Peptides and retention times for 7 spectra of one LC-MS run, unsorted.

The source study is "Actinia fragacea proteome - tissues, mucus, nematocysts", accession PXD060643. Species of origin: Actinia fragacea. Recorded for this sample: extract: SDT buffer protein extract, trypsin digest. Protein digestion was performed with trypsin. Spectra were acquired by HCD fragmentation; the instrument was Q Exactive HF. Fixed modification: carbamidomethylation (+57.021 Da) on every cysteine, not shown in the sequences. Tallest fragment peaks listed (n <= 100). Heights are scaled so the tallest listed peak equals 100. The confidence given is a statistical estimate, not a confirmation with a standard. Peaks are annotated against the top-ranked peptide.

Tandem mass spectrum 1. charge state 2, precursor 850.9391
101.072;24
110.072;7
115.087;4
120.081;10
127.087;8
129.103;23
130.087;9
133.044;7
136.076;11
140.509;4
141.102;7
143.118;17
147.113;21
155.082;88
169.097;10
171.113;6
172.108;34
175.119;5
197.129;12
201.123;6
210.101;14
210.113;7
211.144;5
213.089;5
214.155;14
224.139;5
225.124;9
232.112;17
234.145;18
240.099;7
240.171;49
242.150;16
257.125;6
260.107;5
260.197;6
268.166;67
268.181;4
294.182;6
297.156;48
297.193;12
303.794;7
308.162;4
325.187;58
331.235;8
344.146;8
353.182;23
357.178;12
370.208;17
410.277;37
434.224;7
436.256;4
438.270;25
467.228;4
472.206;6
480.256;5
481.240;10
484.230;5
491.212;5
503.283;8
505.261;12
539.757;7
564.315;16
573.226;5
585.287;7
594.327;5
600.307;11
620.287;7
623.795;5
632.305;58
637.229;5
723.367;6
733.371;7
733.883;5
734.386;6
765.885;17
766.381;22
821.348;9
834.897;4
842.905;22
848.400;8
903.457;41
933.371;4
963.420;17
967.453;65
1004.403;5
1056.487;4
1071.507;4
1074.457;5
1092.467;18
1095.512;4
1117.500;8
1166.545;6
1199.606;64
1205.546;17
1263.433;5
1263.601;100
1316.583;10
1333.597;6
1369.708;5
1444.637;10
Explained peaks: 147.113 y1 +K, 260.197 y2 +I, 331.235 y3 +A, 503.283 y5 +GD, 723.367 y7 +GY, 967.453 y9 +PM[Oxidation], 484.230 y9²⁺, 1095.512 y10 +Q, 1166.545 y11 +A, 1263.601 y12 +P, 632.305 y12²⁺, 765.885 y15²⁺ +PGI, 171.113 b2 +GI, 268.166 b3 +P, 325.187 b4 +G, 438.270 b5 +I, 129.103 y1-H2O, 130.087 y1-NH3, 903.457 y9-CH4SO, 1199.606 y12-CH4SO, 600.307 y12-CH4SO²⁺, 623.795 y12-NH3²⁺, 1369.708 y14-CH4SO, 733.883 y15-CH4SO²⁺, 143.118 a2, 240.171 a3, 297.193 a4, 410.277 a5, 297.156 int PAQ, 357.178 int GDAI, 436.256 int PGIPA, 564.315 int PGIPAQ, 637.229 int PM[Oxidation]GYGD, 101.072 Imm-Q, 136.076 Imm-Y, 734.386 y15-CH4SO²⁺+i, 766.381 y15²⁺+i
Ranked matches:
  GIPGIPAQPM[Oxidation]GYGDAIK: 99%
Looks chimeric with: QLQQLEDDLDAAESK/2 at m/z 851.91, with 234.145 y2, 242.150 b2, 370.208 b3, 434.224 y4, 505.261 y5, 620.287 y6, 733.371 y7, 848.400 y8, 1092.467 y10, 1205.546 y11
Retention time: 52.2 min

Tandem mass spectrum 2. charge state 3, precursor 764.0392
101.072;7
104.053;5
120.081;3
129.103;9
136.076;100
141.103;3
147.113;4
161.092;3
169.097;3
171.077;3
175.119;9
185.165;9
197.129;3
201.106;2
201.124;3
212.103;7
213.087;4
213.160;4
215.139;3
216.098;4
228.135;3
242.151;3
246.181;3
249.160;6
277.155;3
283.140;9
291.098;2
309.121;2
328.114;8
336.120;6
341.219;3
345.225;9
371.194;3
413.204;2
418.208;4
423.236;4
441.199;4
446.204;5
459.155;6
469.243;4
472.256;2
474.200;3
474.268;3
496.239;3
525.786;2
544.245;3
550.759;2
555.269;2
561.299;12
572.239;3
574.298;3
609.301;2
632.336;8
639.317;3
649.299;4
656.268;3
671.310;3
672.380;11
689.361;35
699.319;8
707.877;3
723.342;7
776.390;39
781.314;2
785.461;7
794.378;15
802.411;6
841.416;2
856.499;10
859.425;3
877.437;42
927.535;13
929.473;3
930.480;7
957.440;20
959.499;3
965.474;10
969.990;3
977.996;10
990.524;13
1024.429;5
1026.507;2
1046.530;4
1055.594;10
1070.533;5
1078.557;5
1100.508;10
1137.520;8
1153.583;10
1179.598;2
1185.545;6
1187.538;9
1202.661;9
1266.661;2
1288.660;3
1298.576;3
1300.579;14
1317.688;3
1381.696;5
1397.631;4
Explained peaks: 175.119 y1 +R, 345.225 y3 +GI, 474.268 y4 +E, 561.299 y5 +S, 632.336 y6 +A, 689.361 y7 +G, 776.390 y8 +S, 877.437 y9 +T, 990.524 y10 +L, 1153.583 y11 +Y, 1266.661 y12 +I, 1381.696 y13 +D, 929.473 y17²⁺, 977.996 y18²⁺ +P, 336.120 b3 +DGY, 781.314 b7, 1024.429 b9 +KD, 1137.520 b10 +I, 1300.579 b11 +Y, 859.425 y9-H2O, 446.204 b8-H2O²⁺, 141.103 int PA-CO, 169.097 int PA, 197.129 int LT-H2O, 215.139 int LT, 216.098 int SGA, 249.160 int IY-CO, 277.155 int IY, 283.140 int PAN, 574.298 int PANYK, 136.076 Imm-Y
Ranked matches:
  DGYPANYKDIYLTSGASEGIR: 99%
Retention time: 51.1 min

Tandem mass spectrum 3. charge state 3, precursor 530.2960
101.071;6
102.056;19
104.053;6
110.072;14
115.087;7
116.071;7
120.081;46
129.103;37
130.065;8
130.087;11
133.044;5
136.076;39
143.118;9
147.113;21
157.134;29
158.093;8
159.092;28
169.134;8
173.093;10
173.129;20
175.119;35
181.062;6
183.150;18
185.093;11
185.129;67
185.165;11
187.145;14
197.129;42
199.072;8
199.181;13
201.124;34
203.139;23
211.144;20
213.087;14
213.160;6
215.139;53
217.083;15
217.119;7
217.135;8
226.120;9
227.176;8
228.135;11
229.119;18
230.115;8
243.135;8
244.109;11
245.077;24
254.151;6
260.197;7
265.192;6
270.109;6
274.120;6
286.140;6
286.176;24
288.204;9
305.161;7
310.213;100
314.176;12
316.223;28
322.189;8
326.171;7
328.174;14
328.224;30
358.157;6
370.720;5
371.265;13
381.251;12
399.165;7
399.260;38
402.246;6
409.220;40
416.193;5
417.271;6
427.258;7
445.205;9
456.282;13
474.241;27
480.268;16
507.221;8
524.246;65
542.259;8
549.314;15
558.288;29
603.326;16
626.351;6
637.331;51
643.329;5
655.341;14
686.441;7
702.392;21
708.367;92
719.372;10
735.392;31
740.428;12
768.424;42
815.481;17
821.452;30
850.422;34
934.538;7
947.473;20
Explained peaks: 175.119 y1 +R, 322.189 y2 +F, 409.220 y3 +S, 524.246 y4 +D, 637.331 y5 +I, 708.367 y6 +A, 821.452 y7 +I, 934.538 y8 +L, 445.205 b4, 558.288 b5 +L, 655.341 b6 +P, 328.174 b6²⁺, 768.424 b7 +L, 158.093 y1-NH3, 305.161 y2-NH3, 507.221 y4-NH3, 740.428 a7, 120.081 Imm-F
Ranked matches:
  SKNDLPLIAIDSFR: 99%
Looks chimeric with: IPDWFLNR/2 at m/z 530.78, with 211.144 b2, 326.171 b3, 402.246 y3, 549.314 y4, 735.392 y5, 850.422 y6, 947.473 y7
Retention time: 59.9 min

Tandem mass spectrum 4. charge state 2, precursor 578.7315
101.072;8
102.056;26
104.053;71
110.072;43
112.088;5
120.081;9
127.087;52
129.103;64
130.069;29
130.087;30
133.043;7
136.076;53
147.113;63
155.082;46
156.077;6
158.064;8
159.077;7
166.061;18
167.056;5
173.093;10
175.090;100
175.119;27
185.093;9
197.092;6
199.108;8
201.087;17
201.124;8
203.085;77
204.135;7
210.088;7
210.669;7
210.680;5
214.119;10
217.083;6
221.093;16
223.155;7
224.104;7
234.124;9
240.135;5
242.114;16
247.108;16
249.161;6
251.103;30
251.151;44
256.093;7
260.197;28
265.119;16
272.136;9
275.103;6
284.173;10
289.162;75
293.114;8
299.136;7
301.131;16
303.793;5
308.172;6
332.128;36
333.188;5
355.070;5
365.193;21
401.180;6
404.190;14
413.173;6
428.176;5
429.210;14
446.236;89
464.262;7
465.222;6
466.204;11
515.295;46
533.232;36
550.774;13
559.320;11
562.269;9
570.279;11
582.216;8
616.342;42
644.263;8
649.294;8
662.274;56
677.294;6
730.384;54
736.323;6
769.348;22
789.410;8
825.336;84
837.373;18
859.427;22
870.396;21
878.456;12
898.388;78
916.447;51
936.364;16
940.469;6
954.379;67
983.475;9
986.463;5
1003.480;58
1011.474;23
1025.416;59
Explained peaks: 175.119 y1 +R, 289.162 y2 +N, 404.190 y3 +D, 533.232 y4 +E, 662.274 y5 +E, 825.336 y6 +Y, 413.173 y6²⁺, 954.379 y7 +E, 1025.416 y8 +A, 203.085 b2 +MA, 332.128 b3 +E, 272.136 y2-NH3, 644.263 y5-H2O, 936.364 y7-H2O, 175.090 a2, 102.056 Imm-E, 104.053 Imm-M, 112.088 Imm-R-NH3, 136.076 Imm-Y
Ranked matches:
  MAEYEEDNR: 99%
Retention time: 14.2 min

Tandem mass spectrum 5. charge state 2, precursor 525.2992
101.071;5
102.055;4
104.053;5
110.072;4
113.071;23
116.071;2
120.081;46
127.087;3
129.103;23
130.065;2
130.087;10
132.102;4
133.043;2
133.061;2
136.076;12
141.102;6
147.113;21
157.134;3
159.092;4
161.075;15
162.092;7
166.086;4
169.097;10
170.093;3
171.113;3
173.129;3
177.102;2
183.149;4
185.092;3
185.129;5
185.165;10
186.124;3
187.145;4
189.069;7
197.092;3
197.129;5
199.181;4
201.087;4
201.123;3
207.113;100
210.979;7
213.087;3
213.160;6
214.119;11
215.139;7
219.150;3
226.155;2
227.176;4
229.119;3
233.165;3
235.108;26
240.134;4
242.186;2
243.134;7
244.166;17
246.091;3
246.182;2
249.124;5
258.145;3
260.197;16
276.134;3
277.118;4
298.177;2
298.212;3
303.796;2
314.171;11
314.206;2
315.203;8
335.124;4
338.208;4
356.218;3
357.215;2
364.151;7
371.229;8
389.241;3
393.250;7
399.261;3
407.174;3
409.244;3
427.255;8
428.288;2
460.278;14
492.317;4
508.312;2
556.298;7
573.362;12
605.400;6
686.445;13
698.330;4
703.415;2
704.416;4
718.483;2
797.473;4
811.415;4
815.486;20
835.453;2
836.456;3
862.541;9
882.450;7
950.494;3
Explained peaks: 147.113 y1 +K, 260.197 y2 +I, 389.241 y3 +E, 460.278 y4 +A, 573.362 y5 +L, 686.445 y6 +L, 815.486 y7 +E, 235.108 b2 +SF, 364.151 b3 +E, 129.103 y1-H2O, 130.087 y1-NH3, 242.186 y2-H2O, 371.229 y3-H2O, 797.473 y7-H2O, 207.113 a2, 157.134 int LA-CO, 185.129 int LA, 199.181 int LL-CO, 201.087 int AE, 215.139 int EL-CO, 227.176 int LL, 243.134 int EL, 249.124 int FE-CO, 277.118 int FE, 298.212 int LLA, 314.171 int LAE, 338.208 int ELL-H2O, 356.218 int ELL, 427.255 int ELLA, 102.055 Imm-E, 120.081 Imm-F
Ranked matches:
  SFELLAEIK: 99%
Retention time: 60.6 min

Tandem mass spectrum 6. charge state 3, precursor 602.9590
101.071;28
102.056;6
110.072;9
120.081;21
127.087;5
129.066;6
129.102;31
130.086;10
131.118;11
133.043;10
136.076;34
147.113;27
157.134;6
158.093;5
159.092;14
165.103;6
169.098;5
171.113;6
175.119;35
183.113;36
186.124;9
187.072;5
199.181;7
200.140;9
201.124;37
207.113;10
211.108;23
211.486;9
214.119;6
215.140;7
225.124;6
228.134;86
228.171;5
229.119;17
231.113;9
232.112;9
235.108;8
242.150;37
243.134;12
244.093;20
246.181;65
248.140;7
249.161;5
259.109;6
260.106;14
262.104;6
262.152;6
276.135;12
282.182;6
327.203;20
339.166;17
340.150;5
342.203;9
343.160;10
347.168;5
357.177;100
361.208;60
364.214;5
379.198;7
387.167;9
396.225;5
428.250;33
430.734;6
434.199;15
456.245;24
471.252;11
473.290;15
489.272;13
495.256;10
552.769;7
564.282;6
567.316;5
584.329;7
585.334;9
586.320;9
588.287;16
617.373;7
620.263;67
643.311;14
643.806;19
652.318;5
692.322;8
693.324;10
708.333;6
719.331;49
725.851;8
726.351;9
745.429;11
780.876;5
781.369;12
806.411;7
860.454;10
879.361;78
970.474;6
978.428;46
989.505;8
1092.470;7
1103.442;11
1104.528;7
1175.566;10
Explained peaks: 175.119 y1 +R, 262.152 y2 +S, 489.272 y4 +NL, 617.373 y5 +K, 745.429 y6 +Q, 860.454 y7 +D, 430.734 y7²⁺, 989.505 y8 +E, 495.256 y8²⁺, 1104.528 y9 +D, 552.769 y9²⁺, 1175.566 y10 +A, 588.287 y10²⁺, 652.318 y11²⁺ +Q, 725.851 y12²⁺ +F, 229.119 b2 +EV, 357.177 b3 +Q, 158.093 y1-NH3, 364.214 y6-H2O²⁺, 643.311 y11-H2O²⁺, 643.806 y11-NH3²⁺, 780.876 y13-H2O²⁺, 781.369 y13-NH3²⁺, 211.108 b2-H2O, 339.166 b3-H2O, 340.150 b3-NH3, 102.056 a1, 201.124 a2, 101.071 Imm-Q, 120.081 Imm-F, 726.351 y12²⁺+i
Ranked matches:
  EVQFQADEDQKNLSR: 99%
Retention time: 25.4 min

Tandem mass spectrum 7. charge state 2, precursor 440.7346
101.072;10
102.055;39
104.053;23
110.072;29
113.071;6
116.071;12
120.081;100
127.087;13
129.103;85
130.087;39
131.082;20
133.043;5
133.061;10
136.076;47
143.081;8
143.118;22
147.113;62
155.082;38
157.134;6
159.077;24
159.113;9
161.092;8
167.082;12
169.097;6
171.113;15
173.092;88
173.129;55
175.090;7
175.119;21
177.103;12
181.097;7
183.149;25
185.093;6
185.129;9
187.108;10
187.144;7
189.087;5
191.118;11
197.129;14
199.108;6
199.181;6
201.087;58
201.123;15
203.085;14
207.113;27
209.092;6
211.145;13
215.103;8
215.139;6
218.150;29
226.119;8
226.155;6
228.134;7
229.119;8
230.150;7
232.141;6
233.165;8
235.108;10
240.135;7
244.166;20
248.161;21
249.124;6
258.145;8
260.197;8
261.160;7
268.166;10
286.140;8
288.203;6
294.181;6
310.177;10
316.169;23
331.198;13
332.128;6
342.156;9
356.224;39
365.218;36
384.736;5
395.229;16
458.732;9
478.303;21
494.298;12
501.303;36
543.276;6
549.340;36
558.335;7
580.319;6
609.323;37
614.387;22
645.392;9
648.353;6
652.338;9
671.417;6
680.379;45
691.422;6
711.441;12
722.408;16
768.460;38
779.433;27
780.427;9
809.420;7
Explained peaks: 147.113 y1 +K, 218.150 y2 +A, 365.218 y3 +F, 478.303 y4 +L, 549.340 y5 +A, 680.379 y6 +M, 809.420 y7 +E, 201.087 b2 +AE, 332.128 b3 +M, 129.103 y1-H2O, 130.087 y1-NH3, 201.123 y2-NH3, 173.092 a2, 316.169 int MAL, 102.055 Imm-E, 104.053 Imm-M, 120.081 Imm-F
Ranked matches:
  AEMALFAK: 99%
Retention time: 37.7 min